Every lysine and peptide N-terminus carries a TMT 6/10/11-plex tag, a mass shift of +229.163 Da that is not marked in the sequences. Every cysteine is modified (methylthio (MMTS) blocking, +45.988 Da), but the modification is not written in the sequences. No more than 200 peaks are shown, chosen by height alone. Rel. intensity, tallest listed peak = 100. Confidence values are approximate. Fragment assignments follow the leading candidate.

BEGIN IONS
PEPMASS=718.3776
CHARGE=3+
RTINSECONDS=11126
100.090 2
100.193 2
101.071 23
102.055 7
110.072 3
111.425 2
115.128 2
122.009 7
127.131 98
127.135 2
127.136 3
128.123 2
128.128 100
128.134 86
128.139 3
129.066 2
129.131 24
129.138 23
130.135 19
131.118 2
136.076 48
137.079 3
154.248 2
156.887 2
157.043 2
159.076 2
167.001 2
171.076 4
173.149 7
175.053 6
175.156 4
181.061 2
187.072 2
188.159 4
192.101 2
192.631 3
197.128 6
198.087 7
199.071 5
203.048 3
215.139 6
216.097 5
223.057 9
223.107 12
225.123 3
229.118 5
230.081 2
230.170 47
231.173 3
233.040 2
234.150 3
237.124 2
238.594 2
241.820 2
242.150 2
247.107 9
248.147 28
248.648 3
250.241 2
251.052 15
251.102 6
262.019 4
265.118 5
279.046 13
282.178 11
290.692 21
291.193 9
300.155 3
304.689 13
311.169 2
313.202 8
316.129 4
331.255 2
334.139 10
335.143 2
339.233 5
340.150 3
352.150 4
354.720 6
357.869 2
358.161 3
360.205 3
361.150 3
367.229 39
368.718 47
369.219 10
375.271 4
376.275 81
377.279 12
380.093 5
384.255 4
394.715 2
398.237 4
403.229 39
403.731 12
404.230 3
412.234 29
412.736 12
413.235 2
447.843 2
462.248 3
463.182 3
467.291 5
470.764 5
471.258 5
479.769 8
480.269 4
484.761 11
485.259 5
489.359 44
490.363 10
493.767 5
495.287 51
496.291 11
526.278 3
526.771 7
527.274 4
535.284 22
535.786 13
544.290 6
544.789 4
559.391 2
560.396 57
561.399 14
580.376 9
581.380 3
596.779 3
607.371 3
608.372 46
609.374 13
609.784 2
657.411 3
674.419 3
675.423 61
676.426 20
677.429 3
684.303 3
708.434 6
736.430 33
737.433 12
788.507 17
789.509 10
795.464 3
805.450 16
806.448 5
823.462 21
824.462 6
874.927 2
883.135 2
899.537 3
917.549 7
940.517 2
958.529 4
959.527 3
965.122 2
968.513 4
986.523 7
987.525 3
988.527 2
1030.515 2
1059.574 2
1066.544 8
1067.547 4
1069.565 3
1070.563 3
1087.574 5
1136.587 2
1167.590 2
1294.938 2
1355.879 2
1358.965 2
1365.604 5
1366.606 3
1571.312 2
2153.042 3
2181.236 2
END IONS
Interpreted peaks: 376.275 y1, 489.359 y2, 560.396 y3, 675.423 y4, 788.507 y5, 917.549 y6, 1066.544 y7, 1167.590 y8, 367.229 b1, 495.287 b2, 248.147 b2(2+), 608.372 b3, 304.689 b3(2+), 736.430 b4, 368.718 b4(2+), 823.462 b5, 412.234 b5(2+), 986.523 b6, 493.767 b6(2+), 1087.574 b7, 544.290 b7(2+), 1365.604 b9, 657.411 y4-H2O, 899.537 y6-H2O, 360.205 b4-NH3(2+), 805.450 b5-H2O, 403.229 b5-H2O(2+), 968.513 b6-H2O, 484.761 b6-H2O(2+), 1069.565 b7-H2O, 535.284 b7-H2O(2+), 609.784 b8-H2O(2+), 339.233 a1, 467.291 a2, 580.376 a3, 708.434 a4, 795.464 a5, 958.529 a6, 1059.574 a7, 159.076 int. DA-CO, 187.072 int. DA, 198.087 int. QS-H2O, 216.097 int. QS, 223.057 int. TC-CO, 223.107 int. SY-CO, 229.118 int. ID, 233.040 int. TC-H2O, 237.124 int. YT-CO, 242.150 int. QI, 247.107 int. YT-H2O, 251.052 int. TC, 251.102 int. SY, 265.118 int. YT, 279.046 int. CE, 300.155 int. IDA, 334.139 int. SYT-H2O, 340.150 int. EID-H2O, 352.150 int. SYT, 358.161 int. EID, 380.093 int. TCE, 101.071 immonium Q, 102.055 immonium E, 110.072 immonium H, 136.076 immonium Y, 230.170 cleaved tag, 127.131 reporter, 127.135 reporter, 127.136 reporter, 128.123 reporter, 128.128 reporter, 128.134 reporter, 128.139 reporter, 129.131 reporter, 129.138 reporter, 130.135 reporter, 137.079 immonium Y+i, 231.173 cleaved tag+i, 248.648 b2(2+)+i, 335.143 int. SYT-H2O+i, 369.219 b4(2+)+i, 377.279 y1+i, 403.731 b5-H2O(2+)+i, 404.230 b5-H2O(2+)+2i, 412.736 b5(2+)+i, 413.235 b5(2+)+2i, 485.259 b6-H2O(2+)+i, 490.363 y2+i, 496.291 b2+i, 535.786 b7-H2O(2+)+i, 544.789 b7(2+)+i, 561.399 y3+i, 581.380 a3+i, 609.374 b3+i, 676.426 y4+i, 677.429 y4+2i, 737.433 b4+i, 789.509 y5+i, 806.448 b5-H2O+i, 824.462 b5+i, 959.527 a6+i, 987.525 b6+i, 988.527 b6+2i, 1067.547 y7+i, 1070.563 b7-H2O+i, 1366.606 b9+i
Match: HQIQSYTCEIDALK
ID confidence: 99%
Mods: only the fixed ones | Calculated monoisotopic mass: 2152.1062 Da | Precursor mass error: +2.2 ppm | Matched intensity: 86% | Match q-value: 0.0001 | From protein: Desmin (DES, G1SEF9) | Precursor neutral mass: 2152.111 Da | Residues the ladder does not order: none

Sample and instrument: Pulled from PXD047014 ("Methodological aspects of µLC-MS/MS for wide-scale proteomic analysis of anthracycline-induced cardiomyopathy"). The material is from Oryctolagus cuniculus. Sample details: strain: New Zealand White; material: left ventricular myocardium; tmt channels: daunorubicin-treated and saline control, 3 animals each. The proteins had been digested by trypsin. Measured on Q Exactive (HCD).